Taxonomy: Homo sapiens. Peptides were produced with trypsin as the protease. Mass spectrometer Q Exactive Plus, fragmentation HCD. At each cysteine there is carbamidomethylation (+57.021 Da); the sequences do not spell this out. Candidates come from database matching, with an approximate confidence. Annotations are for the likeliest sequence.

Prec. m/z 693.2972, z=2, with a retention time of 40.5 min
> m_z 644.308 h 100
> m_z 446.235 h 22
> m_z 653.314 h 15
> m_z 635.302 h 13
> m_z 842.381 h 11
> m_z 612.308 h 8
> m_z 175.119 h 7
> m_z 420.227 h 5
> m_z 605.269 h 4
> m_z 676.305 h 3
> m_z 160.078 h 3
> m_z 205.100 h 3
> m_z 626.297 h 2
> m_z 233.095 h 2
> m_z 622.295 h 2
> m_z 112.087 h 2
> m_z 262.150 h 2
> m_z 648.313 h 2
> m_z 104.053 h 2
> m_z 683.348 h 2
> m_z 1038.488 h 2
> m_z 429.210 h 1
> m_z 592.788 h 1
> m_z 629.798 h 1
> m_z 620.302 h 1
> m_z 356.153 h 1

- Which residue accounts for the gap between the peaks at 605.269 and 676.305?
  Measured gap 71.036 versus residue mass 71.037: a match to alanine (A).

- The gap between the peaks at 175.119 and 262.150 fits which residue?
  The gap amounts to 87.031; the matching residue is serine (S) at residue mass 87.032.

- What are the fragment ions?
  y1	175.119
y2	262.150
y4	446.235
b2	233.095
b5	605.269
b6	676.305
y4-NH3	429.210
y6-H3PO4	612.308
y7-H3PO4	683.348
y8-H3PO4++	420.227
b8-H3PO4	842.381
a2	205.100
a6	648.313
p-H3PO4++	644.308
imm M	104.053
imm R-NH3	112.087

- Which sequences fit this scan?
    MTSERAPS[Phospho]PSSR | 99%

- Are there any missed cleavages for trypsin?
  Missed sites: 1, after R5.

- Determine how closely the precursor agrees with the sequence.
  Theoretical m/z = 693.2976, thus error = -0.6 ppm.

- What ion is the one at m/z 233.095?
  What appears at m/z 233.095 is b2, namely the first 2 residues (MT), charge 1+.